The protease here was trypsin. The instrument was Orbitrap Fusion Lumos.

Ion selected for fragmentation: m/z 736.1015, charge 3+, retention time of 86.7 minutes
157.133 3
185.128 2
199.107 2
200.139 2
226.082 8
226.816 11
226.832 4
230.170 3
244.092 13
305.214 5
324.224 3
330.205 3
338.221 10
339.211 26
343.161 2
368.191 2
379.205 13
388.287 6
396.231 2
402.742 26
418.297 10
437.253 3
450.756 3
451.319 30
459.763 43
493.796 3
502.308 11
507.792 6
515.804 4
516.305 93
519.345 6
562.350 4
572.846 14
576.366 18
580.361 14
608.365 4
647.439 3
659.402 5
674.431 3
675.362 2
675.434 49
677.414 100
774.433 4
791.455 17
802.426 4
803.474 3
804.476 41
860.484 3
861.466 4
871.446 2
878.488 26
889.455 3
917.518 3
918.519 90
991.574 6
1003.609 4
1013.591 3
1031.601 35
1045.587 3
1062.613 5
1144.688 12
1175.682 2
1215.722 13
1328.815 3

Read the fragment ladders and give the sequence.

Since the precursor at m/z 736.1015 has charge 3+, its neutral mass is 2205.283 Da.

The y series goes from the C-terminus, and its starting value is water plus a proton (19.018):
y1 451.319: +432.301 = K(+304.21)
y2 580.361: +129.042 = E
y3 677.414: +97.053 = P
y4 791.455: +114.041 = N
y5 878.488: +87.033 = S
y6 991.574: +113.086 = L/I
y7 1062.613: +71.039 = A
y8 1175.682: +113.069 = L/I
From the final y ion to the whole peptide (MH+): 1030.61 = a stretch of undetermined residues

In the b series, reading runs from the N-terminus and begins at a proton (1.007):
b1 418.297: +417.290 = L/I with the terminal +304.21
b2 519.345: +101.048 = T
b3 576.366: +57.021 = G
b4 675.434: +99.068 = V
b5 804.476: +129.042 = E
b6 918.519: +114.043 = N
b7 1031.601: +113.082 = L/I
b8 1144.688: +113.087 = L/I
b9 1215.722: +71.034 = A
b10 1328.815: +113.093 = L/I

Peptide matched to the spectrum: (tmtpro)-LTGVENLLAISNPEK(tmtpro), computed mass 2205.287 Da. The mass differences alone cannot distinguish L from I.

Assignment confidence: confident
Peak annotations:
157.133: int(LA-CO)
185.128: int(LA)
226.082: int(EN-H2O)
244.092: int(EN)
305.214: tag ion
330.205: y3-H2O^2
339.211: y3^2
343.161: int(VEN)
396.231: y4^2
418.297: b1
451.319: y1
519.345: b2
562.350: y2-H2O
576.366: b3
580.361: y2
647.439: a4
659.402: y3-H2O
675.434: b4
677.414: y3
774.433: y4-NH3
791.455: y4
804.476: b5
860.484: y5-H2O
861.466: y5-NH3
878.488: y5
918.519: b6
991.574: y6
1003.609: a7
1013.591: b7-H2O
1031.601: b7
1045.587: y7-NH3
1062.613: y7
1144.688: b8
1175.682: y8
1215.722: b9
1328.815: b10